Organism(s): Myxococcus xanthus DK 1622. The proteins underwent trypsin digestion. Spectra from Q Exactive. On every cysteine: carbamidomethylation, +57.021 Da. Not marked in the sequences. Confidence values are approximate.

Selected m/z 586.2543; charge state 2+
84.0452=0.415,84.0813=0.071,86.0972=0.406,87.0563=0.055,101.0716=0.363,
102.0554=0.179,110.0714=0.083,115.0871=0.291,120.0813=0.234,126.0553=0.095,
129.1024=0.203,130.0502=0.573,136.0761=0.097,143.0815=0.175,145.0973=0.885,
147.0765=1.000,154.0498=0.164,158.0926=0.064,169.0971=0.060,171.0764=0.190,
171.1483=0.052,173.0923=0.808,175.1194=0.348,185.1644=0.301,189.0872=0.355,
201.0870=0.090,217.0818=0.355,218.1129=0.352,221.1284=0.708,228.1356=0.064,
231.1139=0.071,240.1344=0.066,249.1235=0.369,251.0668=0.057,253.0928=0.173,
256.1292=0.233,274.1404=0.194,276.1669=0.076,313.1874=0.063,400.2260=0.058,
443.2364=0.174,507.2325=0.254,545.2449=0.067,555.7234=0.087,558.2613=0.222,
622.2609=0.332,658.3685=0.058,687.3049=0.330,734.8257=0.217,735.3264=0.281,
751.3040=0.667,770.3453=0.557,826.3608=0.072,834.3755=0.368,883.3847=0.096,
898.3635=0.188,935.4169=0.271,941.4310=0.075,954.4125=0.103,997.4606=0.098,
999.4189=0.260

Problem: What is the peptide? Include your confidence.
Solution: TATFEDAM[Oxidation]NR [secure]

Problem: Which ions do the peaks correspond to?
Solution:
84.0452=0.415 Imm-E-H2O,84.0813=0.071 ?,86.0972=0.406 ?,87.0563=0.055 Imm-N,101.0716=0.363 ?,
102.0554=0.179 Imm-E,110.0714=0.083 ?,115.0871=0.291 ?,120.0813=0.234 Imm-F,126.0553=0.095 ?,
129.1024=0.203 ?,130.0502=0.573 ?,136.0761=0.097 ?,143.0815=0.175 ?,145.0973=0.885 a2,
147.0765=1.000 ?,154.0498=0.164 ?,158.0926=0.064 y1-NH3,169.0971=0.060 ?,171.0764=0.190 ?,
171.1483=0.052 ?,173.0923=0.808 b2,175.1194=0.348 y1,185.1644=0.301 ?,189.0872=0.355 ?,
201.0870=0.090 ?,217.0818=0.355 ?,218.1129=0.352 ?,221.1284=0.708 ?,228.1356=0.064 ?,
231.1139=0.071 ?,240.1344=0.066 ?,249.1235=0.369 ?,251.0668=0.057 ?,253.0928=0.173 ?,
256.1292=0.233 b3-H2O,274.1404=0.194 b3,276.1669=0.076 ?,313.1874=0.063 ?,400.2260=0.058 ?,
443.2364=0.174 y4-CH4SO,507.2325=0.254 y4,545.2449=0.067 ?,555.7234=0.087 ?,558.2613=0.222 y5-CH4SO,
622.2609=0.332 y5,658.3685=0.058 ?,687.3049=0.330 y6-CH4SO,734.8257=0.217 ?,735.3264=0.281 ?,
751.3040=0.667 y6,770.3453=0.557 ?,826.3608=0.072 ?,834.3755=0.368 y7-CH4SO,883.3847=0.096 ?,
898.3635=0.188 y7,935.4169=0.271 y8-CH4SO,941.4310=0.075 ?,954.4125=0.103 ?,997.4606=0.098 ?,
999.4189=0.260 y8

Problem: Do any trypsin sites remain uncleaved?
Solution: Missed cleavages: none.

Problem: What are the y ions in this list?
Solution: y1, y4, y5, y6, y7 and y8.

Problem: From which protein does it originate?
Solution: Uncharacterized protein (MXAN_3776, Q1D5W5), residues 95 to 104.